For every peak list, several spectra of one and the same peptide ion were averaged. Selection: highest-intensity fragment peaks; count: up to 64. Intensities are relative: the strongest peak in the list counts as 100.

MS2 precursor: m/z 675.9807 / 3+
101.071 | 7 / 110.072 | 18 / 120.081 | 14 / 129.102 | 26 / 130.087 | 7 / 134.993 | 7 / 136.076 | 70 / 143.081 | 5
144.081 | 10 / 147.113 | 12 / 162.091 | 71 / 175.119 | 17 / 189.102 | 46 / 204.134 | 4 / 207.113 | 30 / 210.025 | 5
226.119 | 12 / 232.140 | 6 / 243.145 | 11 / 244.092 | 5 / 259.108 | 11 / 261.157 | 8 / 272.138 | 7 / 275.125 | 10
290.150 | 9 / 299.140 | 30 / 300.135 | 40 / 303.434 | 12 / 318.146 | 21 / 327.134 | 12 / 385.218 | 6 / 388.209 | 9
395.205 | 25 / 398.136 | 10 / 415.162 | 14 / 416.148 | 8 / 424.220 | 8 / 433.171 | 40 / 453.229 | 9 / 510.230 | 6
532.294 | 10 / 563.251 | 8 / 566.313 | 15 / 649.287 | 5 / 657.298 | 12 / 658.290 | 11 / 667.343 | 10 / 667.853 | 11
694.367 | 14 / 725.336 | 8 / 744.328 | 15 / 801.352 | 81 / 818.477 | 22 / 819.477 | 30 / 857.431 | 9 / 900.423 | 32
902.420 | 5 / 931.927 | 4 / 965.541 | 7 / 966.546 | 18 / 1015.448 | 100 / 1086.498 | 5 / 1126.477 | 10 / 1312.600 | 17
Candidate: YYIHHPENDYQLFMR
Probability correct: 0.99
Not ruled out: none in contention
Formula: C94H128N24O25S; Intensity explained: 23%; Bonds covered: 10 of 14
Peaks accounted for: 136.08 (Imm-Y) | 299.14 (a2) | 110.07 (Imm-H) | 1312.60 (y10) | 175.12 (y1) | 566.31 (y4) | 120.08 (Imm-F) | 694.37 (y5) | 327.13 (b2) | 453.23 (y3) | 388.21 (IHH internal) | 857.43 (y6) | 725.34 (y11++) | 101.07 (Imm-Q) | 1086.50 (y8) | 931.93 (y14++)

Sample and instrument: The analysed material came from Escherichia coli. How were the ions fragmented? By HCD.